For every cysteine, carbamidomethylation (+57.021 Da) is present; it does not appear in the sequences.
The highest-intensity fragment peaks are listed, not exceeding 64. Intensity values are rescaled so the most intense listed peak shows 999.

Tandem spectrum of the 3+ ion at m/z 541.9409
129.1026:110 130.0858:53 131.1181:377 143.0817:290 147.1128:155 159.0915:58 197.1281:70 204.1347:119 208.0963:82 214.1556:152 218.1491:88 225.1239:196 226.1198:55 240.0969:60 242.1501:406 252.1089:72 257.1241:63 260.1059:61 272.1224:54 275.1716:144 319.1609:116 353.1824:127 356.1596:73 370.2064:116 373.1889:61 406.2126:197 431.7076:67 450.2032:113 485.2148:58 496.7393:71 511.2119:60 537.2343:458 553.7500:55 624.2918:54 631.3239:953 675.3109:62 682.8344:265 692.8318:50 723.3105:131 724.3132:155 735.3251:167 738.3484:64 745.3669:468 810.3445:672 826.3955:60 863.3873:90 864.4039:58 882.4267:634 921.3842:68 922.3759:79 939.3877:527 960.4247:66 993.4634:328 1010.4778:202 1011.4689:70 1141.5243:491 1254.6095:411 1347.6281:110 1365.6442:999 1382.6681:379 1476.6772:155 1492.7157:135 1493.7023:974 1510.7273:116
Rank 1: LQQLMQHNPQMGAK
Confidence: almost certain, 99%
Elemental formula: C68H114N22O20S2; Precursor mass error: -0.8 ppm; Backbone bonds with an ion: 12 of 13; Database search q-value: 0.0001; Protein: Transcriptional regulator ATRX homolog isoform X1 (LOC113495805, A0A7E5VQI4); Position in protein: 1956-1969
Ions assigned:
129.1026 → y1-H2O
130.0858 → y1-NH3
147.1128 → y1
214.1556 → a2
218.1491 → y2
225.1239 → b2-NH3
226.1198 → internal PQ
242.1501 → b2
252.1089 → internal HN
257.1241 → internal QQ
260.1059 → internal MQ
275.1716 → y3
353.1824 → b3-NH3
370.2064 → b3
373.1889 → y7^2+
406.2126 → y4
485.2148 → internal PQMGA
511.2119 → internal MQHN
631.3239 → y6
745.3669 → y7
882.4267 → y8
993.4634 → y9-NH3
1010.4778 → y9
1141.5243 → y10
1254.6095 → y11
1365.6442 → y12-NH3
1382.6681 → y12
1493.7023 → y13-NH3
1510.7273 → y13

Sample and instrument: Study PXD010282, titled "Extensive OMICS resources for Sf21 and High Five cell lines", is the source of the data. Organisms in this study: Spodoptera frugiperda and Trichoplusia ni. The sample: strain: High Five; material: cells; extract: tryptic peptides, high pH reversed-phase prefractionated; method: MaxQuant Andromeda peak list, HCD FTMS. The protein sample was treated with trypsin for digestion. Charge deconvolution was applied to those fragments whose charge was readable.